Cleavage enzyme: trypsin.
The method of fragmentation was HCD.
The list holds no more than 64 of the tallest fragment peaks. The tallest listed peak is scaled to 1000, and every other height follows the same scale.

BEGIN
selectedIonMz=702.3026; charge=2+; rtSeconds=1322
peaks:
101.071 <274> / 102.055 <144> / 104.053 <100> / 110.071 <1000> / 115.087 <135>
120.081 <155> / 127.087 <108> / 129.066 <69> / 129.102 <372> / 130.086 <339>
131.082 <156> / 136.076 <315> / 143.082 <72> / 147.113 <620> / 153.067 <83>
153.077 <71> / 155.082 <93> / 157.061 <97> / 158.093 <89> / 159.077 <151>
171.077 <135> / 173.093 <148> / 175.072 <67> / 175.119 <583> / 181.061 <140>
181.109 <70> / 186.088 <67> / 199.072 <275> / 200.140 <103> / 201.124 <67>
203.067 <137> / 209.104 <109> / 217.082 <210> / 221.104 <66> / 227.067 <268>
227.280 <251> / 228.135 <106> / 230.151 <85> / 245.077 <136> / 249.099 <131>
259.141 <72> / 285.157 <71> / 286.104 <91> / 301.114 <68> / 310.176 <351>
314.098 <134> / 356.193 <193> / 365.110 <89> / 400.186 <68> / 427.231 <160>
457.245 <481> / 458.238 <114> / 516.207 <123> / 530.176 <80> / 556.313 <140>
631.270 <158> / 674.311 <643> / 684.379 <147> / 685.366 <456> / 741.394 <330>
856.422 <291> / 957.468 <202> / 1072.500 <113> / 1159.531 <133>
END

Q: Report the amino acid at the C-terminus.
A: That is lysine (K).

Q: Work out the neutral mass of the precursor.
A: 1402.591 Da, where the mass equals 2 times (m/z − 1.00728).

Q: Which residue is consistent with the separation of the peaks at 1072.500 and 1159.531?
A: A difference of 87.031 is observed; it matches serine (S), residue mass 87.032.

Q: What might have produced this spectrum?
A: EDSDTDGQVFYK
Confidence: 99%

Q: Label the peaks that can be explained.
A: 101.071: Q immonium, 102.055: a1, 120.081: F immonium, 129.102: y1-H2O, 130.086: y1-NH3, 136.076: Y immonium, 147.113: y1, 217.082: a2, 227.067: b2-H2O, 245.077: b2, 285.157: internal GQV, 301.114: internal DGQ, 310.176: y2, 314.098: b3-H2O, 400.186: internal DGQV, 457.245: y3, 530.176: b5-H2O, 556.313: y4, 684.379: y5, 741.394: y6, 856.422: y7, 957.468: y8, 1072.500: y9, 1159.531: y10

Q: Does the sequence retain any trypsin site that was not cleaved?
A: None were missed.

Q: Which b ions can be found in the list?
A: b2.

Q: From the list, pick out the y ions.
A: y1, y2, y3, y4, y5, y6, y7, y8, y9 and y10.